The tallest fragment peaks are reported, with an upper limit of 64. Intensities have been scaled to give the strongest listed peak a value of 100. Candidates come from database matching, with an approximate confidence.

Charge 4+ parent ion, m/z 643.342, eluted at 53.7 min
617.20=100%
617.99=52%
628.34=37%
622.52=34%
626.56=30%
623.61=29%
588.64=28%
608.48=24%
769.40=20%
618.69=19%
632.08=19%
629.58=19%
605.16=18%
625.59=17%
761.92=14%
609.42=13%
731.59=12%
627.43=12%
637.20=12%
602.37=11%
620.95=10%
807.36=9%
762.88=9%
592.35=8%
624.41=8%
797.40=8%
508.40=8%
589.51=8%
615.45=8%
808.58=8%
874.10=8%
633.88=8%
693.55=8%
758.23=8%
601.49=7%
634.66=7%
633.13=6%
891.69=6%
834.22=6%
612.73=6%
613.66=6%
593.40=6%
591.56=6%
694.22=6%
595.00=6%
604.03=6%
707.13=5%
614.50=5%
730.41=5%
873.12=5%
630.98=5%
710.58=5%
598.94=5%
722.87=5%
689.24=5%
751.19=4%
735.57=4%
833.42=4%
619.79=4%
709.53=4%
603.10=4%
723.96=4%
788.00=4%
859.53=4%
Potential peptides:
* (+57.02)-HALLEADVAAHQDRIDGITIQAR [50%]
* H(+57.02)ALLEADVAAHQDRIDGITIQAR [10%]
Same sequence; the site is what is uncertain.
Neutral mass: 2569.339 Da
Matched peaks (best match): 769.40: y21(3+); 605.16: b16(3+); 761.92: y13(2+); 731.59: y20(3+); 807.36: b7

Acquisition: The peptides come from proteins digested with trypsin. Spectra were acquired by CID fragmentation. Low-resolution MS/MS; allow 0.5 m/z on fragment masses.